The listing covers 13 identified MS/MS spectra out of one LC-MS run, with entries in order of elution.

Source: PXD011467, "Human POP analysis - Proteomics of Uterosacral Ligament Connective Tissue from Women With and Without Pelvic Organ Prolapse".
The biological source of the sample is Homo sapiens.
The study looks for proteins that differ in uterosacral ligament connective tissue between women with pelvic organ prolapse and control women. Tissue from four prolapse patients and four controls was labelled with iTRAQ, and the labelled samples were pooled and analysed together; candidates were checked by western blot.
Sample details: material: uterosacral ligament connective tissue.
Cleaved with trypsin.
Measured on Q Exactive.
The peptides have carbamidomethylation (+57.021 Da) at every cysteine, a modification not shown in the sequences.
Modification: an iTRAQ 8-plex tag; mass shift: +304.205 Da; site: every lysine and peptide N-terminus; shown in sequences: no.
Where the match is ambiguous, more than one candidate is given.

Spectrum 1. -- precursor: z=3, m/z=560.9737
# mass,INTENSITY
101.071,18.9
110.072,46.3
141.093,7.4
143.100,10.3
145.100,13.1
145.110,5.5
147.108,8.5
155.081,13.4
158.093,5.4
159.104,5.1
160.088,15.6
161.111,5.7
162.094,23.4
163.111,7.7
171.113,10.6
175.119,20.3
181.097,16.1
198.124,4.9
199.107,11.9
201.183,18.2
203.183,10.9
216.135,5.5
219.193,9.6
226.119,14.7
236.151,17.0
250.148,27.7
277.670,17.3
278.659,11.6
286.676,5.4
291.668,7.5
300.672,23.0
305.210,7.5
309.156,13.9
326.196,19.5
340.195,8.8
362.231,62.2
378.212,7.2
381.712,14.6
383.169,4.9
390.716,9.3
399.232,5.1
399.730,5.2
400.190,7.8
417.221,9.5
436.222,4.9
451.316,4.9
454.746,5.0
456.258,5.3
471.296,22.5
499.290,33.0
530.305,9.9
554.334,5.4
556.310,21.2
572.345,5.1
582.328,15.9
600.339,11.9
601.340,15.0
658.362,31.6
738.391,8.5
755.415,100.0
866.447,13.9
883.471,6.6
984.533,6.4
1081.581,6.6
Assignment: GHTPTQPGALNQR (firm)
Explained peaks:
- 101.071: imm. Q
- 110.072: imm. H
- 155.081: PG internal
- 158.093: y1-NH3
- 171.113: TP-CO internal
- 175.119: y1
- 181.097: TP-H2O internal
- 198.124: QP-CO internal
- 199.107: TP internal
- 226.119: QP internal
- 250.148: b2++
- 291.668: b3-H2O++
- 300.672: b3++
- 305.210: cleaved tag
- 340.195: b4-H2O++
- 362.231: b1
- 378.212: y7++
- 390.716: b5-H2O++
- 399.730: b5++
- 400.190: y3-NH3
- 417.221: y3
- 454.746: b6-H2O++
- 471.296: a2
- 499.290: b2
- 530.305: y4
- 572.345: a3
- 582.328: b3-H2O
- 600.339: b3
- 601.340: y5
- 658.362: y6
- 738.391: y7-NH3
- 755.415: y7
- 866.447: y8-NH3
- 883.471: y8
- 984.533: y9
- 1081.581: y10

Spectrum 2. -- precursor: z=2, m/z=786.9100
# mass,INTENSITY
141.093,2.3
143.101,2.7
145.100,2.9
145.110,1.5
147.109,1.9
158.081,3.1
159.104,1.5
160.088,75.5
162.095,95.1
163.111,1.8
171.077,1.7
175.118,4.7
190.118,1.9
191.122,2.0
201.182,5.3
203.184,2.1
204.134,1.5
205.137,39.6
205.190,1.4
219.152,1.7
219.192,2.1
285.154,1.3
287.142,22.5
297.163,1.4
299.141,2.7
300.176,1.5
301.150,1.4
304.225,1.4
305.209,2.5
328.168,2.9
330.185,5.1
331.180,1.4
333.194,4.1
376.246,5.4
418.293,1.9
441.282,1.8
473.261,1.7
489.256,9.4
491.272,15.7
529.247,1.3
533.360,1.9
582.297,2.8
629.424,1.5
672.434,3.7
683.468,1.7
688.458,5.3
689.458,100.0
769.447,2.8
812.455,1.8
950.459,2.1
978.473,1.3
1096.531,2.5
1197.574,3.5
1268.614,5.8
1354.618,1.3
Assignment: ATSSSSGSLSATGR (good)
Explained peaks:
- 175.118: y1
- 333.194: y3
- 376.246: b1
- 1096.531: y12
- 1197.574: y13

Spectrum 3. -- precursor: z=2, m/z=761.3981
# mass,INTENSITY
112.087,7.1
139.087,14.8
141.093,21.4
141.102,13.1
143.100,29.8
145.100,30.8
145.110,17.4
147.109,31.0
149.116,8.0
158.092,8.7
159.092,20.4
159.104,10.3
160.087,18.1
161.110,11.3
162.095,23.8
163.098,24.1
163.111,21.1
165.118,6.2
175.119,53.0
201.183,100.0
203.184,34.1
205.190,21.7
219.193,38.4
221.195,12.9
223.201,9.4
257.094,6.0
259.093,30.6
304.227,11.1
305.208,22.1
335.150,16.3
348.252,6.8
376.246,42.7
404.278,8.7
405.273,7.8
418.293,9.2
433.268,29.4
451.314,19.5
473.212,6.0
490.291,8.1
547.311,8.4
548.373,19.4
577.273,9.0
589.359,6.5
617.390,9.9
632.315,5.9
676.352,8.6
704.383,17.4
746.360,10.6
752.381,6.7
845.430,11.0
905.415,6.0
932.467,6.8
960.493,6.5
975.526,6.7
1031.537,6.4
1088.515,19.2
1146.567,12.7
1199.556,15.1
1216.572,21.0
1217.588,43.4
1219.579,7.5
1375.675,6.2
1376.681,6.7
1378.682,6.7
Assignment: QNEVNAAWER selected as M+1 (good) or ALQAQEIECR (speculative)
More than one sequence is compatible with the scan.
Explained peaks, assuming the first:
- 112.087: imm. R-NH3
- 158.092: y1-NH3
- 159.092: imm. W
- 175.119: y1
- 405.273: a1
- 433.268: b1
- 473.212: y3-NH3
- 547.311: b2
- 632.315: y5
- 676.352: b3
- 746.360: y6
- 752.381: precursor-NH3++
- 845.430: y7
- 960.493: b6
- 1031.537: b7
- 1088.515: y9

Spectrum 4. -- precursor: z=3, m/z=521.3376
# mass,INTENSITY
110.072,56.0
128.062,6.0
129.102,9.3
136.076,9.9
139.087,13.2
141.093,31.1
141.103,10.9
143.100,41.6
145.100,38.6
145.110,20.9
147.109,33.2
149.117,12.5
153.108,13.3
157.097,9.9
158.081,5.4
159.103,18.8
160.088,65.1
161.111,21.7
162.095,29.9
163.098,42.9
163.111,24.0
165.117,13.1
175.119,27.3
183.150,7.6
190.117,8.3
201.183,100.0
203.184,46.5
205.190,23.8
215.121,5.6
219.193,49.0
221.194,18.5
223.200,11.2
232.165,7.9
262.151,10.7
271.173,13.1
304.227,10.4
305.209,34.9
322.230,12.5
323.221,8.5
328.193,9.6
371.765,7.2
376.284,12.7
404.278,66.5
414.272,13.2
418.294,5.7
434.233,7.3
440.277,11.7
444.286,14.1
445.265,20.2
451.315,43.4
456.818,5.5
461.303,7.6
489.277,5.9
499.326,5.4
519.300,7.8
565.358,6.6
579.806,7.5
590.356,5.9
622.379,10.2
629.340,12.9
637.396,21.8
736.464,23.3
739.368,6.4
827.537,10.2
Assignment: RPIVGLGGGK (good)
Explained peaks:
- 271.173: b2-NH3++
- 305.209: cleaved tag
- 414.272: b5++
- 451.315: y1
- 499.326: b7++
- 565.358: y3
- 622.379: y4
- 827.537: b5

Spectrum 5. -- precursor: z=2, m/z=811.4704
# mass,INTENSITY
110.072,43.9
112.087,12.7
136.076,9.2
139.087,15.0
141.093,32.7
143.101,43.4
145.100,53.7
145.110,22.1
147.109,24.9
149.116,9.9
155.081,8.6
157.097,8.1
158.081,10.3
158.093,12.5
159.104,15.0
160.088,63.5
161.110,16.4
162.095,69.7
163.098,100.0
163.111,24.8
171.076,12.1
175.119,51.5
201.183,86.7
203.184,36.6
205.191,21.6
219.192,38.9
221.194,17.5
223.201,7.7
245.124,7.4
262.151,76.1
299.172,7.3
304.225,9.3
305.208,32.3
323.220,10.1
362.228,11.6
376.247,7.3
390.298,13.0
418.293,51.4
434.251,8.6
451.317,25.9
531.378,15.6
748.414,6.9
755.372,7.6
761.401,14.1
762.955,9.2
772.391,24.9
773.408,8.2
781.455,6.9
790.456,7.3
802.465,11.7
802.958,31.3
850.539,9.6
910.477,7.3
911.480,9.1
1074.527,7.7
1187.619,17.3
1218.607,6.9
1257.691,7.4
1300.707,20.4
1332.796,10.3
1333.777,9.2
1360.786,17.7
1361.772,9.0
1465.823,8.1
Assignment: IIYRPVAGGESR (good)
Explained peaks:
- 112.087: imm. R-NH3
- 136.076: imm. Y
- 158.093: y1-NH3
- 175.119: y1
- 245.124: y2-NH3
- 262.151: y2
- 390.298: a1
- 418.293: b1
- 531.378: b2
- 755.372: y8-NH3
- 772.391: y8
- 802.465: precursor-H2O++
- 802.958: precursor-NH3++
- 850.539: b4
- 910.477: y9-H2O
- 911.480: y9-NH3
- 1074.527: y10-NH3
- 1187.619: y11-NH3
- 1332.796: a10
- 1360.786: b10

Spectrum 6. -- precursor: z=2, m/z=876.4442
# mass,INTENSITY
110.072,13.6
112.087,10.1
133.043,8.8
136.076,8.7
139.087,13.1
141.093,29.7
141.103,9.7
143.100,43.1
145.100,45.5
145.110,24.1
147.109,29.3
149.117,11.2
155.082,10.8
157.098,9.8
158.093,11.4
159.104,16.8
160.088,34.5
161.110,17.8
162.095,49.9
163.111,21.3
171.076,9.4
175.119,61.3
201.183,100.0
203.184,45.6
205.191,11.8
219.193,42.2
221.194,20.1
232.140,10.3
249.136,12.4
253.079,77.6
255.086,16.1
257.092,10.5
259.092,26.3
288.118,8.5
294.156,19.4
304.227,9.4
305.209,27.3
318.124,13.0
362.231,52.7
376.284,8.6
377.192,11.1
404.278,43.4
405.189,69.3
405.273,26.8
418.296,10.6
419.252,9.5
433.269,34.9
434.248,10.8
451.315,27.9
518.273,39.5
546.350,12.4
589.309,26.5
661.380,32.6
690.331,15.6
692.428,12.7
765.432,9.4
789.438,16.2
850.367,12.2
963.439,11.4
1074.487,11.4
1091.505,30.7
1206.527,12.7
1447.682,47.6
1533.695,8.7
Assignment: GALDQLCGAGGLCR (firm)
Explained peaks:
- 112.087: imm. R-NH3
- 133.043: imm. C(cam)
- 158.093: y1-NH3
- 175.119: y1
- 305.209: cleaved tag
- 318.124: y2-NH3
- 362.231: b1
- 405.273: a2
- 433.269: b2
- 546.350: b3
- 661.380: b4
- 690.331: y7
- 789.438: b5
- 850.367: y8
- 963.439: y9
- 1074.487: y10-NH3
- 1091.505: y10
- 1206.527: y11

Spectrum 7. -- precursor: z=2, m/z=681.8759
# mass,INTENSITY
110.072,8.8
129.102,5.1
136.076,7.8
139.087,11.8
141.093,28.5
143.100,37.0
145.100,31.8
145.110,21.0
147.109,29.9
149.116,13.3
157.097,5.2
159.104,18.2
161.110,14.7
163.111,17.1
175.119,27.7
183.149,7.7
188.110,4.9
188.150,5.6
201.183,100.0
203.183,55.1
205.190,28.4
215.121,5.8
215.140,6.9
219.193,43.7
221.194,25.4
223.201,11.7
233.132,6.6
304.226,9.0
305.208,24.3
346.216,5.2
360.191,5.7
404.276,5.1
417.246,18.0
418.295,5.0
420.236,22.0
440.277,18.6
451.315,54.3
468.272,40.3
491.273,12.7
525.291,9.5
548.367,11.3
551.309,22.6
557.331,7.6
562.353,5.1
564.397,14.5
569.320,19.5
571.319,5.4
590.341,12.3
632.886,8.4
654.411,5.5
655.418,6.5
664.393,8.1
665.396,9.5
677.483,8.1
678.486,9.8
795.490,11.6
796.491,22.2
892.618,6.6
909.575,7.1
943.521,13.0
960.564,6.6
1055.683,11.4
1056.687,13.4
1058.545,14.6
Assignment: DAVIQDLER (good)
Explained peaks:
- 175.119: y1
- 417.246: y3
- 420.236: b1
- 491.273: b2
- 562.353: a3
- 590.341: b3
- 943.521: y8

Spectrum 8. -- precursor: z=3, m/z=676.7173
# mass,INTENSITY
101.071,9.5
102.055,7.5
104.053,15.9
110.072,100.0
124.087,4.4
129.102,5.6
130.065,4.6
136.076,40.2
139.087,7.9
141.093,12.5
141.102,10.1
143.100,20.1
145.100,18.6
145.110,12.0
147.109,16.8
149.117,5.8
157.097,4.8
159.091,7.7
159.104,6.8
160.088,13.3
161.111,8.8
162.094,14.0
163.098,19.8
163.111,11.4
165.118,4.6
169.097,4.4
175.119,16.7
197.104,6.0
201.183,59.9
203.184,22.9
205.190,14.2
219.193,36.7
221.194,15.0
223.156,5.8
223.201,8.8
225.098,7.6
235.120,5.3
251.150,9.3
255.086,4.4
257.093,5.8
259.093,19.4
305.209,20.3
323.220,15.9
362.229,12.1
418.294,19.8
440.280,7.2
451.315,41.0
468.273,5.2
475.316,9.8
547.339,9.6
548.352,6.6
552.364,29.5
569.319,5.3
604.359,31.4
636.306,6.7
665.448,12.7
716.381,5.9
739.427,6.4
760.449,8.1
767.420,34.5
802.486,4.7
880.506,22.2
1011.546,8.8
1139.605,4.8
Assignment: GLEYIMQSHLTK (firm)
Explained peaks:
- 101.071: imm. Q
- 102.055: imm. E
- 104.053: imm. M
- 110.072: imm. H
- 136.076: imm. Y
- 305.209: cleaved tag
- 362.229: b1
- 451.315: y1
- 475.316: b2
- 552.364: y2
- 604.359: b3
- 665.448: y3
- 739.427: a4
- 767.420: b4
- 880.506: b5
- 1011.546: b6
- 1139.605: b7

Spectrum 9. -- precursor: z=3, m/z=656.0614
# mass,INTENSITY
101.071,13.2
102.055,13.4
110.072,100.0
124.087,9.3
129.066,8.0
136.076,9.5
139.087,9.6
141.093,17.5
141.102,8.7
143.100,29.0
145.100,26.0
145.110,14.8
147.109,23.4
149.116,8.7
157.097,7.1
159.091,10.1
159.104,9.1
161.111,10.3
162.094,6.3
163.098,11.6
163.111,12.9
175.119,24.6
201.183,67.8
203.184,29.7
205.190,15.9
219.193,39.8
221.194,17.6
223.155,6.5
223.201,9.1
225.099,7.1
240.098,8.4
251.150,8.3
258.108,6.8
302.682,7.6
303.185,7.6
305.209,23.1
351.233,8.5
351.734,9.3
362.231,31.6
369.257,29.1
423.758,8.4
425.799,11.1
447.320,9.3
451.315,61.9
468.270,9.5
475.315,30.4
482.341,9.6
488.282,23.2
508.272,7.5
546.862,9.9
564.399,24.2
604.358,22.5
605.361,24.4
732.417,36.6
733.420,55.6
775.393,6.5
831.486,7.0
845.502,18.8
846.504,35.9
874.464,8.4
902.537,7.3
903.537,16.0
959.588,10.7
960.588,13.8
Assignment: KLLEVTADLAER (good)
Explained peaks:
- 102.055: imm. E
- 175.119: y1
- 305.209: cleaved tag
- 369.257: b1++
- 425.799: b2++
- 482.341: b3++
- 488.282: y4
- 546.862: b4++
- 775.393: y7
- 874.464: y8

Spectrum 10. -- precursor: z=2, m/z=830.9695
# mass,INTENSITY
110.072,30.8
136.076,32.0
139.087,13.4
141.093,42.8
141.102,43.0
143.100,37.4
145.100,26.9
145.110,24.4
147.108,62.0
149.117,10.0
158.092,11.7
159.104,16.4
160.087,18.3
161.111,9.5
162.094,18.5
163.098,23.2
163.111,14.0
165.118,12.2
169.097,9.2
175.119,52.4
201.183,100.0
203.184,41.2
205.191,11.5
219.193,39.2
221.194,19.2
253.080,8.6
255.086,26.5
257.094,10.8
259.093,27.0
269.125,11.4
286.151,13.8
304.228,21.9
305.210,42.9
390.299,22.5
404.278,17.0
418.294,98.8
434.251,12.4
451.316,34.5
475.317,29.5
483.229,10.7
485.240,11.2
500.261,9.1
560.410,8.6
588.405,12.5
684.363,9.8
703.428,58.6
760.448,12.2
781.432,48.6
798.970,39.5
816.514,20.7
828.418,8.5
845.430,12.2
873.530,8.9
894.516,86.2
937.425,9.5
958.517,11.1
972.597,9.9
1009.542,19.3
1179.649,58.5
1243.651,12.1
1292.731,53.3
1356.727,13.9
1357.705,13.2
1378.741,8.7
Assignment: IGLDLPALNM(ox)QR (firm)
Explained peaks:
- 158.092: y1-NH3
- 175.119: y1
- 286.151: y2-NH3
- 390.299: a1
- 418.294: b1
- 475.317: b2
- 500.261: y4-CH4SO
- 560.410: a3
- 588.405: b3
- 703.428: b4
- 781.432: y7-CH4SO
- 798.970: precursor-CH4SO++
- 816.514: b5
- 828.418: y7-NH3
- 845.430: y7
- 894.516: y8-CH4SO
- 958.517: y8
- 1009.542: y9-CH4SO
- 1179.649: y11-CH4SO
- 1243.651: y11

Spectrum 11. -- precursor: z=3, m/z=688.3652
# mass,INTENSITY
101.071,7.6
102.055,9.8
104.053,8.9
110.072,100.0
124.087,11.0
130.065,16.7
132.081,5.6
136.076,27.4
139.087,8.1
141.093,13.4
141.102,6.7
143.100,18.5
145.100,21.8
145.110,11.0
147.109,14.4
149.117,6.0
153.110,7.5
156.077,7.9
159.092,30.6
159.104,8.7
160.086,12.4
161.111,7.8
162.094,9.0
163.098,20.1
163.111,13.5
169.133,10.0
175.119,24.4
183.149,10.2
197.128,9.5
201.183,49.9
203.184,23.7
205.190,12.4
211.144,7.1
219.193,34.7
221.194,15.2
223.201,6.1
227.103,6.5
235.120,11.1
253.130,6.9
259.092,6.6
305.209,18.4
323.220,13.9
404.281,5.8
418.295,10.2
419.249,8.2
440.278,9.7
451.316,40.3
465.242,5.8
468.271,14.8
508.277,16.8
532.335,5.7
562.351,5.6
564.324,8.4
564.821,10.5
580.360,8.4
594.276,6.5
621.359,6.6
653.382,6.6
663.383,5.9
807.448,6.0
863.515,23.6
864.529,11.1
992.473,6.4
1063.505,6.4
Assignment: CEVNGAGAHPLFAFLR (firm)
Explained peaks:
- 102.055: imm. E
- 110.072: imm. H
- 175.119: y1
- 465.242: b1
- 564.821: y10++
- 594.276: b2
- 653.382: y5
- 863.515: y7
- 992.473: b7
- 1063.505: b8

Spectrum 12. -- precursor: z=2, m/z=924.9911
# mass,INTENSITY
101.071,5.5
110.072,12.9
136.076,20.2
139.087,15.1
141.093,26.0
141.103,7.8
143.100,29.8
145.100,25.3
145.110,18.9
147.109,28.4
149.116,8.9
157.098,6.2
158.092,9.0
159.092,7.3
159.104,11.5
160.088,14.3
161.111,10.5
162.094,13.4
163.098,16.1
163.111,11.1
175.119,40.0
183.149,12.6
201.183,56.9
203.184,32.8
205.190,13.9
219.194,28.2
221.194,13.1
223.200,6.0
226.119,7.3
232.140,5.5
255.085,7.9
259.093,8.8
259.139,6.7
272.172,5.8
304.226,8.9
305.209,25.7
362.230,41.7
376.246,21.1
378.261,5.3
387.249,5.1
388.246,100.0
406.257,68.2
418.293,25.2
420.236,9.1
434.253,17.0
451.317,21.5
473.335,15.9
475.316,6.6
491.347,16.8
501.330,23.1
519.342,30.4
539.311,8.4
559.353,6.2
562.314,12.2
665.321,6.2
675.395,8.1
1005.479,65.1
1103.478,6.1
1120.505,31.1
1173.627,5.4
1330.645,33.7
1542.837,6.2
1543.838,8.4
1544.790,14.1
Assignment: TIPIDGNFFTYTR (good)
Explained peaks:
- 136.076: imm. Y
- 158.092: y1-NH3
- 175.119: y1
- 259.139: y2-NH3
- 378.261: a1
- 406.257: b1
- 491.347: a2
- 501.330: b2-H2O
- 519.342: b2
- 1005.479: y8
- 1103.478: y9-NH3
- 1120.505: y9
- 1330.645: y11

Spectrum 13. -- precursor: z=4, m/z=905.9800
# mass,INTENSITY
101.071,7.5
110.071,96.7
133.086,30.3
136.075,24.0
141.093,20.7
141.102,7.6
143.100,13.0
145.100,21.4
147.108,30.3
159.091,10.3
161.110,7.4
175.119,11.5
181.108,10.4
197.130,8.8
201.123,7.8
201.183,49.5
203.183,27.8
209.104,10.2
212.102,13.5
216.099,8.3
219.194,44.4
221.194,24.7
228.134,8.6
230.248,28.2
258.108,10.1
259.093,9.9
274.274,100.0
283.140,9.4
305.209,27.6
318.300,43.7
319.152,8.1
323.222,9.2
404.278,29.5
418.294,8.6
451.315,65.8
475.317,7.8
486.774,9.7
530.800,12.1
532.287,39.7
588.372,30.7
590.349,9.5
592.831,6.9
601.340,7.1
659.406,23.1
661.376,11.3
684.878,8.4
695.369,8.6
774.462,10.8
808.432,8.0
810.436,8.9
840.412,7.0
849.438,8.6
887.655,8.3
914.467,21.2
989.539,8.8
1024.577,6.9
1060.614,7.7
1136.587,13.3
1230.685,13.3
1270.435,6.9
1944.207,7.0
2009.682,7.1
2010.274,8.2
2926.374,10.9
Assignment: VADALTNAVAHVDDM(ox)PNALSALSDLHAHK (good)
Explained peaks:
- 110.071: imm. H
- 258.108: ADA internal
- 283.140: PNA internal
- 305.209: cleaved tag
- 404.278: b1
- 451.315: y1
- 475.317: b2
- 588.372: y2
- 590.349: b3
- 659.406: y3
- 661.376: b4
- 774.462: b5
- 840.412: b14-NH3++
- 989.539: b7
- 1024.577: y6
- 1230.685: b10